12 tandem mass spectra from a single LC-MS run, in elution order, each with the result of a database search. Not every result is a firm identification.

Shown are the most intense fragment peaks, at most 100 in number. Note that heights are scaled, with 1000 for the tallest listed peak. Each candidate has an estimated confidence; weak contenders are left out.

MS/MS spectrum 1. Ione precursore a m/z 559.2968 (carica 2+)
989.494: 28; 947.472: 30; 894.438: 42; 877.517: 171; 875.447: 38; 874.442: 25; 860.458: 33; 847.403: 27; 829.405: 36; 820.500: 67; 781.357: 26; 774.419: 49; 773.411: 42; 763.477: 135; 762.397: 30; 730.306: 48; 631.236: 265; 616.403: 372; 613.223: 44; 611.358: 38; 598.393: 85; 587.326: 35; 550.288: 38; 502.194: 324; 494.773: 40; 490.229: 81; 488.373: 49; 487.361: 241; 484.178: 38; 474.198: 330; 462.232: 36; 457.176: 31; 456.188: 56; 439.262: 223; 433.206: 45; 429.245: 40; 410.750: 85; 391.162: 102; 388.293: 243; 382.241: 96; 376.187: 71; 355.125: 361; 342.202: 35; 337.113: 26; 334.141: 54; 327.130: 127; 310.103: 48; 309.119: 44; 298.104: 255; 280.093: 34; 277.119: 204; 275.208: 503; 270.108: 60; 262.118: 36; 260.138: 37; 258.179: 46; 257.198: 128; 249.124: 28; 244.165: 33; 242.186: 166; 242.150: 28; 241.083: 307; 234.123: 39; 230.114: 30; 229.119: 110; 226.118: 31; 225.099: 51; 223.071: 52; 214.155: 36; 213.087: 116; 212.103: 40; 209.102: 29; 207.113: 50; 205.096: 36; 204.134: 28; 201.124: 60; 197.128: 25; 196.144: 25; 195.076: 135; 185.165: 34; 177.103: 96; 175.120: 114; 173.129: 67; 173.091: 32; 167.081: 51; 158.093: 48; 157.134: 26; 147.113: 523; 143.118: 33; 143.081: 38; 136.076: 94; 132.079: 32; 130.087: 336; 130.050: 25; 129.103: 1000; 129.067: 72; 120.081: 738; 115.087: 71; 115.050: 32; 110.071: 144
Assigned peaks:
y1: 147.11
y2: 275.21
y3: 388.29
y4: 487.36
y5: 616.40
y6: 763.48
y6 2+: 382.24
y7: 820.50
y7 2+: 410.75
y8: 877.52
y8 2+: 439.26
y9 2+: 494.77
b2: 241.08
b3: 298.10
b4: 355.13
b5: 502.19
b6: 631.24
b7: 730.31
y1-H2O: 129.10
y1-NH3: 130.09
y2-H2O: 257.20
y2-NH3: 258.18
y5-H2O: 598.39
b2-H2O: 223.07
b3-H2O: 280.09
b4-H2O: 337.11
b5-H2O: 484.18
b6-H2O: 613.22
a2: 213.09
a3: 270.11
a4: 327.13
a5: 474.20
parent-H2O 2+: 550.29
internal GG: 115.05
internal GF-CO: 177.10
internal EV-CO: 201.12
internal GF: 205.10
internal EV: 229.12
internal IK: 242.19
internal FE-CO: 249.12
internal GGF: 262.12
internal FE: 277.12
internal GFE: 334.14
internal EVI: 342.20
internal FEV: 376.19
internal GGFE: 391.16
internal GFEV: 433.21
imm F: 120.08
Proposed peptide: EE(-18.01)GGFEVIKK (medium); or E(-18.01)EGGFEVIKK (very low)

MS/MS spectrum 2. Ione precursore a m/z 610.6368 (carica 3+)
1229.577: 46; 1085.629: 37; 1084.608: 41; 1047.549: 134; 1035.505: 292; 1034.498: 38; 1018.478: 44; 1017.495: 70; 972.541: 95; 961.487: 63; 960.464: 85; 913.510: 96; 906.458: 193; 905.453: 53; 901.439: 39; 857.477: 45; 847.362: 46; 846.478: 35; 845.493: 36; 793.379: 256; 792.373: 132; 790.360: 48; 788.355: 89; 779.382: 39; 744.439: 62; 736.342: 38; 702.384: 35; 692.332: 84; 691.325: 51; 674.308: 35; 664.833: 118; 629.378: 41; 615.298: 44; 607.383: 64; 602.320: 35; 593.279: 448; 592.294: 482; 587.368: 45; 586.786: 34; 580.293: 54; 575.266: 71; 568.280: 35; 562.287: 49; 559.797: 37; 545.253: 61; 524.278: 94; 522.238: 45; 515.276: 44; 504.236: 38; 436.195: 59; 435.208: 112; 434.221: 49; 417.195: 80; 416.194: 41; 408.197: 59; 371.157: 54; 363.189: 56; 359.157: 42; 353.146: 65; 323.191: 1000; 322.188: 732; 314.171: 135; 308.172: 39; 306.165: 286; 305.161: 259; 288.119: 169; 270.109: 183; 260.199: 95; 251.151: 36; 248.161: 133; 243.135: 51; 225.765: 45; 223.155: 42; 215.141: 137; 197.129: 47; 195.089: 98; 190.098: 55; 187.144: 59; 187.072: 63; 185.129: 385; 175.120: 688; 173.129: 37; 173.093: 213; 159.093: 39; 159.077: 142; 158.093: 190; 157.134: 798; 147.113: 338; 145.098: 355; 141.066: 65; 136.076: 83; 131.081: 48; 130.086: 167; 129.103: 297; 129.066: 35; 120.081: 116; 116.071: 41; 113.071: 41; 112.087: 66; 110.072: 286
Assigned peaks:
y1: 175.12
y5: 587.37
y6: 702.38
y11 2+: 586.79
y12: 1229.58
y12 2+: 615.30
y13 2+: 664.83
b2: 187.07
b3: 288.12
y1-NH3: 158.09
b3-H2O: 270.11
b4-H2O: 371.16
a2: 159.08
imm R-NH3: 112.09
Proposed peptide: DATTIVGD(-18.01)GSTQDAVNKR (very low); or DATTIVGDGS(-18.01)TQDAVNKR (very low); or DATTIVGDGST(-18.01)QDAVNKR (very low)

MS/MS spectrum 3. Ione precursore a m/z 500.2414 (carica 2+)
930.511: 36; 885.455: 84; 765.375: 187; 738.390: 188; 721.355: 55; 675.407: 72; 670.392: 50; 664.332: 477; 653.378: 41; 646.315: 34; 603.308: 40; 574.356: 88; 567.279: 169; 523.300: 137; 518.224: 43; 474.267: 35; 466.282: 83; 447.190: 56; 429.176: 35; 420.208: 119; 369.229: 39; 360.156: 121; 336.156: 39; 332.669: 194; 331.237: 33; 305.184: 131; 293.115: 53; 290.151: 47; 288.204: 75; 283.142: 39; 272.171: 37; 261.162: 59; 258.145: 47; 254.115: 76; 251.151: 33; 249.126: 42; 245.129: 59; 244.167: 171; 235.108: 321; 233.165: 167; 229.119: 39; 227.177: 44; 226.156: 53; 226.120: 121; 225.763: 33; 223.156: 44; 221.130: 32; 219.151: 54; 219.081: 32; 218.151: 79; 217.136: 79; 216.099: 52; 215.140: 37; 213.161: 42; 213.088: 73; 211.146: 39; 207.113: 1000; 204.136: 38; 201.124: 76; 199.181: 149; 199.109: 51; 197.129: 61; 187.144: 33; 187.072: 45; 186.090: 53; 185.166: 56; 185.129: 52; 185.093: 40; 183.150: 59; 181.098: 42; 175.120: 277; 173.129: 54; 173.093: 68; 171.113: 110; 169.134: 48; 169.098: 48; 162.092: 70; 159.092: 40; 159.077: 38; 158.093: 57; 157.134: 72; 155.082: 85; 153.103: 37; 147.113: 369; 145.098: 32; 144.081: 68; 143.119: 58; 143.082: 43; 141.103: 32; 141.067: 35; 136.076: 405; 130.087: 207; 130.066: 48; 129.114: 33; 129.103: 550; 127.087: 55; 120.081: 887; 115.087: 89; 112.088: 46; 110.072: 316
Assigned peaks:
y1: 147.11
y2: 218.15
y3: 305.18
y4: 420.21
y5: 567.28
y6: 664.33
y6 2+: 332.67
y7: 765.38
b2: 235.11
b3: 336.16
y1-H2O: 129.10
y1-NH3: 130.09
y2-NH3: 201.12
y6-H2O: 646.32
a2: 207.11
internal SA-H2O: 141.07
internal SA: 159.08
internal TP-CO: 171.11
internal TP-H2O: 181.10
internal TP: 199.11
internal PF-CO: 217.14
internal FT-CO: 221.13
internal PF: 245.13
internal FT: 249.13
internal PFD: 360.16
internal PFDS: 447.19
internal PFDSA: 518.22
imm F: 120.08
Proposed peptide: SFTPFDSAK (high)
PTMs: none; Bond coverage: 7 of 8; Specificity: one end was not made by the enzyme

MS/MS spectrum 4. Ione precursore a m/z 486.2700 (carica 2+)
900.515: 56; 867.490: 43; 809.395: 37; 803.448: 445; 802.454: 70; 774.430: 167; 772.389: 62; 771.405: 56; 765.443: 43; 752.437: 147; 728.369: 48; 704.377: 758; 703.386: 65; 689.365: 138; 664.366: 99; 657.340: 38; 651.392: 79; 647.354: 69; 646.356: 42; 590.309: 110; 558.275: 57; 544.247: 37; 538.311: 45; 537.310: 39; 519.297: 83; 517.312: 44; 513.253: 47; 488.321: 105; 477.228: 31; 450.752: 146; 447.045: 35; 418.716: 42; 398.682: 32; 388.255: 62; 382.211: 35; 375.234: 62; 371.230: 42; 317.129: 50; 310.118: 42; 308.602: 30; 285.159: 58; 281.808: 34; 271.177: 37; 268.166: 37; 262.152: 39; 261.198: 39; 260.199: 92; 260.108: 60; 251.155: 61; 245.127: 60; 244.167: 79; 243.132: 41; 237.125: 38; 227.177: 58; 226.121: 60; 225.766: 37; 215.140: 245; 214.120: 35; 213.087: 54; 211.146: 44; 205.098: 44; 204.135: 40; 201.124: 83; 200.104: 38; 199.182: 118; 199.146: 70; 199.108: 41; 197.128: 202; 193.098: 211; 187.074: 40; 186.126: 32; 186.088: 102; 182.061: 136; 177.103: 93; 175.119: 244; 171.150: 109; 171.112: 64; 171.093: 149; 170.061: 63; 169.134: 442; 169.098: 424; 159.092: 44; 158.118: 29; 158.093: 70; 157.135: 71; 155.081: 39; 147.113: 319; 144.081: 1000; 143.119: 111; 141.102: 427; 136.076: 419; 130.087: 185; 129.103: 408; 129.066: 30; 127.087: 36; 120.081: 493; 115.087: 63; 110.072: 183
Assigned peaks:
y1: 147.11
y2: 260.20
y3: 388.26
y4: 519.30
y5: 647.35
y6: 704.38
y7: 803.45
y8 2+: 450.75
b2: 169.10
b3: 268.17
y1-H2O: 129.10
y1-NH3: 130.09
y3-NH3: 371.23
a2: 141.10
internal VGQ: 285.16
internal GQM: 317.13
internal PVGQ: 382.21
internal PVGQM: 513.25
Proposed peptide: APVGQMQLK (high)
PTMs: none; Bond coverage: 8 of 8; Specificity: one end was not made by the enzyme

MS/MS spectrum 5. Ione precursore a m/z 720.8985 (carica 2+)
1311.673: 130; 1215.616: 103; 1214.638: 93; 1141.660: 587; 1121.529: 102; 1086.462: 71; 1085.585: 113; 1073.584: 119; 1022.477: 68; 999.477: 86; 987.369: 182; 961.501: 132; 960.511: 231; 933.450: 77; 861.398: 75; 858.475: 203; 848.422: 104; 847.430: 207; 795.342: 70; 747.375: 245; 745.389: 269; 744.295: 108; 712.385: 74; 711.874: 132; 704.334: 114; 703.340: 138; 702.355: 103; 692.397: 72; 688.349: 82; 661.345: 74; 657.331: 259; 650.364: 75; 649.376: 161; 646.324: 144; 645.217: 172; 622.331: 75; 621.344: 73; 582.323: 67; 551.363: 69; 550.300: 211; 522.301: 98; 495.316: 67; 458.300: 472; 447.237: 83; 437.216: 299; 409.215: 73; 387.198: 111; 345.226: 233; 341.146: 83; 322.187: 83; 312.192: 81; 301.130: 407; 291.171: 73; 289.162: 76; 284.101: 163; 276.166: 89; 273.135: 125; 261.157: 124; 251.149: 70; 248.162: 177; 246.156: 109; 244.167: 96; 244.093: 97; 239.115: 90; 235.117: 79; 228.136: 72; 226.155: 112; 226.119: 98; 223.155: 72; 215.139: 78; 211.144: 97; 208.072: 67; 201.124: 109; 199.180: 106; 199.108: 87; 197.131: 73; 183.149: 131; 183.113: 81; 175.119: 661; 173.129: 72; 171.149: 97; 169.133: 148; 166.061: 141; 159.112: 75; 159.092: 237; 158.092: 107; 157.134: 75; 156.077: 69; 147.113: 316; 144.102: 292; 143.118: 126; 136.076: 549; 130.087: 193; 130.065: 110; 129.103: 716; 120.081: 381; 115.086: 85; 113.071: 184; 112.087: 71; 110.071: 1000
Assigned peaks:
y1: 175.12
y2: 246.16
y6: 688.35
y7: 745.39
y8: 858.48
y10: 1085.59
y11: 1214.64
y12: 1311.67
b2: 226.16
b5: 582.32
y1-NH3: 158.09
parent-NH3 2+: 711.87
imm R-NH3: 112.09
Proposed peptide: KPENLLGALEEAR with an M+1 precursor (fairly high)
PTMs: none; Bond coverage: 8 of 12

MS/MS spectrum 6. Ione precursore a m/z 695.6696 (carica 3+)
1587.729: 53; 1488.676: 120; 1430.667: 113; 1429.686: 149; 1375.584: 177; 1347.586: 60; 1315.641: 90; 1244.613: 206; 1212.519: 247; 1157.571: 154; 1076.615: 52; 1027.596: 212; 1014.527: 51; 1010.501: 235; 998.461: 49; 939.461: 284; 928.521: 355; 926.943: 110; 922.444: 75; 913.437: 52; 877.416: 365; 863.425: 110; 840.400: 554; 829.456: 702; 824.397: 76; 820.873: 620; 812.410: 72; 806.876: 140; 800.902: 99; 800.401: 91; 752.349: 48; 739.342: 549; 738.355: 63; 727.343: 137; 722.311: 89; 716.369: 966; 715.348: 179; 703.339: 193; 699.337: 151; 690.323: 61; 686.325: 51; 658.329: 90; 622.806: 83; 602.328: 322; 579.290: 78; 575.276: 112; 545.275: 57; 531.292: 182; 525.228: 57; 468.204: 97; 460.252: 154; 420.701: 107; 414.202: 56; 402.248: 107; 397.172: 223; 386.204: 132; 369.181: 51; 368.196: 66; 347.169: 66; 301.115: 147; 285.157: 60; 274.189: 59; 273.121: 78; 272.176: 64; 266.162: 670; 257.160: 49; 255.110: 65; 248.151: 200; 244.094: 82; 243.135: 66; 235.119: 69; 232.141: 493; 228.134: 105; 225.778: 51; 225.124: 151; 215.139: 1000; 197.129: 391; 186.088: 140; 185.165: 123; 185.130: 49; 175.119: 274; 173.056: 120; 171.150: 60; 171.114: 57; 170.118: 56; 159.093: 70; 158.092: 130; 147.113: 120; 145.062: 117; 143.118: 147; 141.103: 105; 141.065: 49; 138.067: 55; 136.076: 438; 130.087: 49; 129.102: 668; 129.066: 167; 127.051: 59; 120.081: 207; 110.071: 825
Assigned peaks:
y1: 175.12
y2: 232.14
y3: 347.17
y4: 460.25
y5: 575.28
y6: 703.34
y7: 840.40
y7 2+: 420.70
y8: 939.46
y9: 1010.50
y10: 1157.57
y10 2+: 579.29
y11: 1244.61
y11 2+: 622.81
y12: 1315.64
y12 2+: 658.33
y13: 1429.69
y13 2+: 715.35
y15 2+: 800.40
b2: 243.14
y1-NH3: 158.09
y8-NH3: 922.44
y18-NH3 2+: 913.44
b2-H2O: 225.12
b4-H2O: 397.17
b5-H2O: 468.20
b6-H2O: 525.23
a2: 215.14
internal GAG: 186.09
internal N(+0.98)GA: 244.09
internal NAS-H2O: 255.11
internal NAS: 273.12
internal GIN: 285.16
internal N(+0.98)GAG: 301.12
internal INAS: 386.20
imm H: 110.07
imm F: 120.08
y15 2+ iso1: 800.90
Proposed peptide: EIN(+0.98)GAGINASFAVHQDIDGR (high)
PTMs: deamidation on N3; Bond coverage: 15 of 19

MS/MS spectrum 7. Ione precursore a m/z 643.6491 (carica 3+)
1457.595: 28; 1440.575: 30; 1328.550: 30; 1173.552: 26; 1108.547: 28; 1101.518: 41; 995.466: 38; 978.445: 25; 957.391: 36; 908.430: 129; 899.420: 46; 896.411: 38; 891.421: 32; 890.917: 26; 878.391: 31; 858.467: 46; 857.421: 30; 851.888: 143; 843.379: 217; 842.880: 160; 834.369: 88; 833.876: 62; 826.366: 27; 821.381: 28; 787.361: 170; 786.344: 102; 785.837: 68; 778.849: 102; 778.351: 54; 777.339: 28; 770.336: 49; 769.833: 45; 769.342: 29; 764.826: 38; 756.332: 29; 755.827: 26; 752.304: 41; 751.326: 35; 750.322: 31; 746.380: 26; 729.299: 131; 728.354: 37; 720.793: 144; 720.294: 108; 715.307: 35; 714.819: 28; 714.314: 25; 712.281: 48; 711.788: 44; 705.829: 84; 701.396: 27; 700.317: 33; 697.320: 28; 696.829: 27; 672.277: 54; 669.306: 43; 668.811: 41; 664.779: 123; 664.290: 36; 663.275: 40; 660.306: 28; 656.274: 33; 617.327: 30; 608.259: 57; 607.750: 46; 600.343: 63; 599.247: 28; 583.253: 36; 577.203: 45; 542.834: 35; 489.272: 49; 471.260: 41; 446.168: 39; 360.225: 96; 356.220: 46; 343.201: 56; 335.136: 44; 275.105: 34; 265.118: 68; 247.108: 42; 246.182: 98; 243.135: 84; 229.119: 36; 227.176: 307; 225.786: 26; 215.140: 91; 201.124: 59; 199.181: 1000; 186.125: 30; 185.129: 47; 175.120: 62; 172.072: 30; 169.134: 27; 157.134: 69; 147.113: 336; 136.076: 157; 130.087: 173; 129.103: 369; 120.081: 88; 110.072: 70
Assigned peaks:
y1: 147.11
y2: 246.18
y3: 360.23
y4: 489.27
y5: 617.33
y7: 896.41
y8: 995.47
y9: 1108.55
y12 2+: 705.83
y13 2+: 787.36
y14 2+: 851.89
y15 2+: 908.43
b2: 227.18
b3: 356.22
b7: 821.38
y1-H2O: 129.10
y1-NH3: 130.09
y3-NH3: 343.20
y4-H2O: 471.26
y6-NH3: 751.33
y7-H2O: 878.39
y8-NH3: 978.45
y11-NH3 2+: 668.81
y12-H2O 2+: 696.83
y12-NH3 2+: 697.32
y13-H2O 2+: 778.35
y13-NH3 2+: 778.85
y14-H2O 2+: 842.88
y14-NH3 2+: 843.38
y15-H2O 2+: 899.42
a2: 199.18
internal GN: 172.07
internal LE-CO: 215.14
internal LE: 243.14
internal YGN: 335.14
imm Y: 136.08
Proposed peptide: LLEYGNMLVQEQENVK and a sodium ion in place of a proton (+21.982 Da), position not fixed by the fragments (fairly high)

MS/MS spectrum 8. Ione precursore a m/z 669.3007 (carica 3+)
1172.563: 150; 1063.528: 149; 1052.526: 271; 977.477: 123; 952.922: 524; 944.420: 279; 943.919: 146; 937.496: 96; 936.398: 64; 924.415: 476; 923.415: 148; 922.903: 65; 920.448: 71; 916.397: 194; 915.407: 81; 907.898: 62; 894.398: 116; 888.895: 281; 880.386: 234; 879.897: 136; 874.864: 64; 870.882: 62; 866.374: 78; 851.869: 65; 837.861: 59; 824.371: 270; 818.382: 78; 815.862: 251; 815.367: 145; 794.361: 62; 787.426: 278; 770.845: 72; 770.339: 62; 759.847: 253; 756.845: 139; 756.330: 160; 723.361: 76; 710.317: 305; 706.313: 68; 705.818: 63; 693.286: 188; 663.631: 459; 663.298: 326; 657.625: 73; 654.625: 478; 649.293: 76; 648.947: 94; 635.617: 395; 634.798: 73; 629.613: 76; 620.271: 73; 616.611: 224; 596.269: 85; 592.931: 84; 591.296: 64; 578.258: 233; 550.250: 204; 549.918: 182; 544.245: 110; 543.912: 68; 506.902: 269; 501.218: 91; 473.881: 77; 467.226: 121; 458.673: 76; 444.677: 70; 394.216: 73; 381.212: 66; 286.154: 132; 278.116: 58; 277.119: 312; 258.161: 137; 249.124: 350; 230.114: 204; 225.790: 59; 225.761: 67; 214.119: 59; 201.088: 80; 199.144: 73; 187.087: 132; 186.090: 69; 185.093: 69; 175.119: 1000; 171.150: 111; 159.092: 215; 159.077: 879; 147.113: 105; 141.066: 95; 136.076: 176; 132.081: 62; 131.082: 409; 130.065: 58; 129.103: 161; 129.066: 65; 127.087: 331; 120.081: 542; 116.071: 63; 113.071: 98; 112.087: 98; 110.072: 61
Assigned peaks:
y1: 175.12
y3: 467.23
y4: 596.27
y5: 710.32
y7: 920.45
y8: 977.48
y13 2+: 824.37
y14 2+: 888.90
y14 3+: 592.93
y15 2+: 924.42
y15 3+: 616.61
y16 2+: 952.92
y16 3+: 635.62
b2: 159.08
b3: 230.11
y2-H2O: 286.15
y4-H2O: 578.26
y5-NH3: 693.29
y13-H2O 2+: 815.37
y13-NH3 2+: 815.86
y14-H2O 2+: 879.90
y14-NH3 2+: 880.39
y15-H2O 2+: 915.41
y16-H2O 2+: 943.92
y16-NH3 2+: 944.42
b2-H2O: 141.07
a2: 131.08
parent-H2O 3+: 663.30
parent-NH3 3+: 663.63
internal GA: 129.07
internal AE: 201.09
imm R-NH3: 112.09
imm Y: 136.08
Proposed peptide: TGAEEVYQLGPLNEYER + a potassium ion in place of a proton (+37.956 Da) (site open) (fairly high)

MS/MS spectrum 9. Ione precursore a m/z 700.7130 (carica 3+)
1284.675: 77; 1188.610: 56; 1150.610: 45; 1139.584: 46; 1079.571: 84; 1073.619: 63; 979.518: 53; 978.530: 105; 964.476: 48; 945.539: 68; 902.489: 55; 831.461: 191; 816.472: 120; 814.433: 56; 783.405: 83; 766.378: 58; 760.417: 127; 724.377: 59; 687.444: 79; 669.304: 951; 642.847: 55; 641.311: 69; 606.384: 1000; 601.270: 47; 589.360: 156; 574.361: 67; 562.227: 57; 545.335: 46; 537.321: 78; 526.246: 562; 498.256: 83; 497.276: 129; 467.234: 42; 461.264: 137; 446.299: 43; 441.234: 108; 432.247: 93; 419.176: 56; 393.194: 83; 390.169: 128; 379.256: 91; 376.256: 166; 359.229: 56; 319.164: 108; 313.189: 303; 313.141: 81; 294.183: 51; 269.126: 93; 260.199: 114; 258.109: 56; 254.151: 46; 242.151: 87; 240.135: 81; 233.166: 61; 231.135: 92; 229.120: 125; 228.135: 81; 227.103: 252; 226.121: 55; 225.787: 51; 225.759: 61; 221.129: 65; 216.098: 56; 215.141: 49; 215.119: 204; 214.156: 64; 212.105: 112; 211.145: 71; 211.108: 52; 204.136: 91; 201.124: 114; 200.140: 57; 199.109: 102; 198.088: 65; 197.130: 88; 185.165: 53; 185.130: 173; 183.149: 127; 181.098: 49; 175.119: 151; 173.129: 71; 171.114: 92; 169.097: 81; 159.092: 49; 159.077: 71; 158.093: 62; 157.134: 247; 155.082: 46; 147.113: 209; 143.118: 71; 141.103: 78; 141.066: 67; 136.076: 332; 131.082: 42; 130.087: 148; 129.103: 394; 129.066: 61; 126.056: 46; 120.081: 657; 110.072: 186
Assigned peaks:
y1: 147.11
y2: 260.20
y4: 446.30
y5: 574.36
y6: 687.44
y8: 945.54
y11: 1284.68
y11 2+: 642.85
y12 2+: 724.38
b2: 185.13
b3: 313.19
y1-H2O: 129.10
y1-NH3: 130.09
y4-NH3 2+: 215.14
a2: 157.13
imm Y: 136.08
Proposed peptide: ALQLPEYPNQEELQSVLK with an M+1 precursor (fairly high)
PTMs: none; Bond coverage: 10 of 17

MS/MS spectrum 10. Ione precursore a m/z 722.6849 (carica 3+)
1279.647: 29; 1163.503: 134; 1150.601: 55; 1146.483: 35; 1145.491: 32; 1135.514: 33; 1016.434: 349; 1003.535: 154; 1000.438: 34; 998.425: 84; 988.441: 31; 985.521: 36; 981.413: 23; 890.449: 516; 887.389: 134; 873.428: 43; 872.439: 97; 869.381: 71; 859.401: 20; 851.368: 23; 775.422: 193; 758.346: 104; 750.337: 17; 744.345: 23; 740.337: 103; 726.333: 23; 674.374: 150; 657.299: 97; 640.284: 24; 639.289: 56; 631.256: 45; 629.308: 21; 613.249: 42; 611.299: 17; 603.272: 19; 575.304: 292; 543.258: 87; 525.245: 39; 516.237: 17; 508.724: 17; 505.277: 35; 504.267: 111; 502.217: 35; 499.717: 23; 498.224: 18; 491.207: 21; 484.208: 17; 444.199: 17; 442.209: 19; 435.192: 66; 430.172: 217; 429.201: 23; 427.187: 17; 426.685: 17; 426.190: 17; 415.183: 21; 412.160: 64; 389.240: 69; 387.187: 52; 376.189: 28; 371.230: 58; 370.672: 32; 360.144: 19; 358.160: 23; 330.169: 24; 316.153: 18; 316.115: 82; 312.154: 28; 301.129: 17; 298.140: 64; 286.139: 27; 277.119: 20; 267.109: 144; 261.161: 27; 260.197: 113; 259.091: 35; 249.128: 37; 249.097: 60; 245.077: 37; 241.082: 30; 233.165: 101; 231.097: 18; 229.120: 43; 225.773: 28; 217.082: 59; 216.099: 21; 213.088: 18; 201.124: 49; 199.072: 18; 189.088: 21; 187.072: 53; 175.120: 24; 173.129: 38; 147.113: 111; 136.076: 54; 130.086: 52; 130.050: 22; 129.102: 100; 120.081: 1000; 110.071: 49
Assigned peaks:
y1: 147.11
y2: 260.20
y3: 389.24
y4: 504.27
y5: 575.30
y6: 674.37
y7: 775.42
y8: 890.45
y9: 1003.54
y10: 1150.60
y11: 1279.65
b2: 267.11
b3: 430.17
b4: 543.26
b5: 657.30
b6: 758.35
b7: 887.39
b7 2+: 444.20
b8: 1016.43
b8 2+: 508.72
b9: 1163.50
y1-H2O: 129.10
y1-NH3: 130.09
y3-H2O: 371.23
y8-H2O: 872.44
y8-NH3: 873.43
y9-H2O: 985.52
b2-H2O: 249.10
b3-H2O: 412.16
b4-H2O: 525.25
b5-H2O: 639.29
b6-H2O: 740.34
b6-H2O 2+: 370.67
b7-H2O: 869.38
b7-H2O 2+: 435.19
b8-H2O: 998.43
b8-H2O 2+: 499.72
b9-H2O: 1145.49
b9-NH3: 1146.48
a5: 629.31
a7: 859.40
a8: 988.44
a9: 1135.51
internal TV-CO: 173.13
internal AD: 187.07
internal DT-CO: 189.09
internal DT-H2O: 199.07
internal TV: 201.12
internal TE-H2O: 213.09
internal NT: 216.10
internal DT: 217.08
internal ID: 229.12
internal TE: 231.10
internal FI-CO: 233.17
internal EE-H2O: 241.08
internal DE: 245.08
internal EE: 259.09
internal FI: 261.16
internal EF: 277.12
internal VAD: 286.14
internal DTV-H2O: 298.14
internal HY: 301.13
internal IDT-H2O: 312.15
internal ADE: 316.12
internal DTV: 316.15
internal IDT: 330.17
internal DEL: 358.16
internal FID: 376.19
internal DTVA: 387.19
internal VADE: 415.18
internal ADEL: 429.20
imm H: 110.07
imm F: 120.08
imm Y: 136.08
Proposed peptide: EHYLNTEEFIDTVADELK (medium)

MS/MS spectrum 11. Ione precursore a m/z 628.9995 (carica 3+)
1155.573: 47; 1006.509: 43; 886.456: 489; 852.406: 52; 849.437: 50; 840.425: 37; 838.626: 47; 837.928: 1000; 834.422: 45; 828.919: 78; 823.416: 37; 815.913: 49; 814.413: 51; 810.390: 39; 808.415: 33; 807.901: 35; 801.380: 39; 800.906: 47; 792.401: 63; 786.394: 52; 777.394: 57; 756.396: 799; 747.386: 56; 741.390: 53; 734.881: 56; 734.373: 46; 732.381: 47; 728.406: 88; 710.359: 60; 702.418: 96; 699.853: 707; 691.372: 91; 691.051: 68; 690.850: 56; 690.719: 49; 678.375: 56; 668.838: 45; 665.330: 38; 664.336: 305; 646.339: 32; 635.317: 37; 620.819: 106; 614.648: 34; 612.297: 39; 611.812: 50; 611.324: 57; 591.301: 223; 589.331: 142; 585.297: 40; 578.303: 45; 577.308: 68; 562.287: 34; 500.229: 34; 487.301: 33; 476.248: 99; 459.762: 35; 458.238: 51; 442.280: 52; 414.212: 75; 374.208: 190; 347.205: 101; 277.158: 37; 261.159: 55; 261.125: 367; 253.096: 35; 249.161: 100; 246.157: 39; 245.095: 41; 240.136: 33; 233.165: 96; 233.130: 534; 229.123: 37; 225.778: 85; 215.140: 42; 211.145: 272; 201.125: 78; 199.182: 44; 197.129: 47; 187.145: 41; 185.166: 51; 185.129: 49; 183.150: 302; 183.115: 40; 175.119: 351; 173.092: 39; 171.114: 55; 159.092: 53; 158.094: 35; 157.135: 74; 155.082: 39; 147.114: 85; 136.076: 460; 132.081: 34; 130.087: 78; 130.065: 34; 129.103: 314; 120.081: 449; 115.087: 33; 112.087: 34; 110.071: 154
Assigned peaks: none
Proposed peptide: unassigned

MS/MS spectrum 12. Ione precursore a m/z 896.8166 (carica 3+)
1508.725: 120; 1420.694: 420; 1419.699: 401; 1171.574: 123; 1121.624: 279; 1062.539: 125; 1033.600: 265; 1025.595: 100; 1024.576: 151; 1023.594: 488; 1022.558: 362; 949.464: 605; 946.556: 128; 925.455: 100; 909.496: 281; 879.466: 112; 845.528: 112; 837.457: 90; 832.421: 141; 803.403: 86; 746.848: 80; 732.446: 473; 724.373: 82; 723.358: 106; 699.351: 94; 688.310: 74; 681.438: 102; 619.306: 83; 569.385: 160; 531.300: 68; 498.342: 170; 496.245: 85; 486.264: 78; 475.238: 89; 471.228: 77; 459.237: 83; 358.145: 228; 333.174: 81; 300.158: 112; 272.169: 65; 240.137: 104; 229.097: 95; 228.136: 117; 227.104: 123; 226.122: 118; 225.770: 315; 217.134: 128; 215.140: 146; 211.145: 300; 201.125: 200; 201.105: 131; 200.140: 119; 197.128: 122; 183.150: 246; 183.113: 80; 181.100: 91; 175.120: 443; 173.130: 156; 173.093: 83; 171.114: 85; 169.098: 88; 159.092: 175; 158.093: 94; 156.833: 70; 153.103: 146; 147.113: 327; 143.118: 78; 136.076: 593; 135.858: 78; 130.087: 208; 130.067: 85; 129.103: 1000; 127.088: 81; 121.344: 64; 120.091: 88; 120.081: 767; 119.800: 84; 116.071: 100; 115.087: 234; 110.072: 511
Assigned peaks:
y1: 175.12
y4: 498.34
y5: 569.39
y6: 732.45
y7: 845.53
y8: 946.56
y9: 1033.60
b6: 699.35
b8: 909.50
b9: 1022.56
b10: 1121.62
y1-NH3: 158.09
imm F: 120.08
imm Y: 136.08
Proposed peptide: QEN(+0.98)ARVPIIVTGNDFSTLYAPLIR (low); or Q(+0.98)ENARVPIIVTGNDFSTLYAPLIR (very low)

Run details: The proteins underwent trypsin digestion. Acquired with HCD fragmentation.